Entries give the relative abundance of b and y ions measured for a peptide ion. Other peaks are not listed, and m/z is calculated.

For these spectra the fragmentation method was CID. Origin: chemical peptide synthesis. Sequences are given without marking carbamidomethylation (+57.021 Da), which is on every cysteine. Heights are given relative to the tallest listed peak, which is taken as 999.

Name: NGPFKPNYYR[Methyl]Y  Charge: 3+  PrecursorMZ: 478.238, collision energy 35
172.0717 [103] [b2]
258.1343 [52] [y3^2]
339.6659 [121] [y4^2]
352.1979 [86] [y2]
445.2138 [121] [y6^2]
459.7271 [34] [b8^2]
509.2613 [241] [y7^2]
515.2612 [431] [y3]
582.7955 [448] [y8^2]
631.3218 [999] [y9^2]
659.8326 [241] [y10^2]
678.3246 [86] [y4]

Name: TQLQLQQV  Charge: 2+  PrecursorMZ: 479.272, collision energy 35
230.1135 [70] [b2]
246.1448 [280] [y2]
343.1976 [90] [b3]
374.2034 [260] [y3]
471.2562 [999] [b4]
487.2875 [180] [y4]
584.3402 [400] [b5]
615.3461 [80] [y5]
712.3988 [759] [b6]
728.4301 [20] [y6]
840.4574 [190] [b7]

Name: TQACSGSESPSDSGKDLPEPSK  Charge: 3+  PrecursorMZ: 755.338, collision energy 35
230.1135 [30] [b2]
301.1506 [30] [b3]
331.1976 [20] [y3]
461.1813 [10] [b4]
529.2798 [20] [y10^2]
557.2930 [20] [y5]
670.3770 [20] [y6]
678.8357 [40] [y13^2]
722.3517 [100] [y14^2]
786.8730 [20] [y15^2]
797.8179 [10] [b16^2]
830.3890 [60] [y16^2]
858.8998 [170] [y17^2]
902.8864 [240] [b18^2]
967.4077 [10] [b19^2]
982.4311 [320] [y19^2]
1017.9496 [999] [y20^2]
1057.5524 [20] [y10]